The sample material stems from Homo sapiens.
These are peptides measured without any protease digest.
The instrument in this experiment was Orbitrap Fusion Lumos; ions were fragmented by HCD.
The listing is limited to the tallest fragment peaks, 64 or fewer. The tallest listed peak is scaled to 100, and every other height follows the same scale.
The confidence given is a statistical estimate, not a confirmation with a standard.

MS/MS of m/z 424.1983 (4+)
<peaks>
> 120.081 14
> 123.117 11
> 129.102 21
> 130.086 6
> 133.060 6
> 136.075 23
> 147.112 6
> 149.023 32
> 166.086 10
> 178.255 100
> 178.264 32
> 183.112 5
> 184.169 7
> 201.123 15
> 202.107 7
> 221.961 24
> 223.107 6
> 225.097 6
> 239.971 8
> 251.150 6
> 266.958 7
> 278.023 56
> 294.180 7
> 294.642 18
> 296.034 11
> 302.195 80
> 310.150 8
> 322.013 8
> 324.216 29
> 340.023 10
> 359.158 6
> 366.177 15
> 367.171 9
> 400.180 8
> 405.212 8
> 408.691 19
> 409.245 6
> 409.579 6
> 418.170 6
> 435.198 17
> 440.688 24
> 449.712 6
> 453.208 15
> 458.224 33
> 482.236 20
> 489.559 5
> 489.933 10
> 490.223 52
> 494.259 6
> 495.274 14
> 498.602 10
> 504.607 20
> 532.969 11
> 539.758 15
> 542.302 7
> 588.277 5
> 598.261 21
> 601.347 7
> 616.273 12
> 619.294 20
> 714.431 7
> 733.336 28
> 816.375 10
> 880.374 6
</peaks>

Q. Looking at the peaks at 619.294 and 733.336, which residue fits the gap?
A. The distance between the peaks is 114.042, which fits the residue mass of asparagine (N), 114.043.

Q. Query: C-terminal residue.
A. Tyrosine, symbol Y.

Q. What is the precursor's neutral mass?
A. The expression (m/z − 1.00728) × 4 evaluates to 1692.764 Da.

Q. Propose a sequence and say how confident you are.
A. DLHSYVVM(+15.99)NHGRSY (confidence 0.99)

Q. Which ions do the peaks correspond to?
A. 482.236: y4 | 619.294: y5 | 310.150: y5++ | 733.336: y6 | 367.171: y6++ | 880.374: y7 | 440.688: y7++ | 490.223: y8++ | 539.758: y9++ | 366.177: b3 | 453.208: b4 | 616.273: b5 | 816.375: y7-CH4SO | 408.691: y7-CH4SO++ | 458.224: y8-CH4SO++ | 435.198: b4-H2O | 598.261: b5-H2O | 201.123: a2 | 588.277: a5 | 136.075: imm(Y)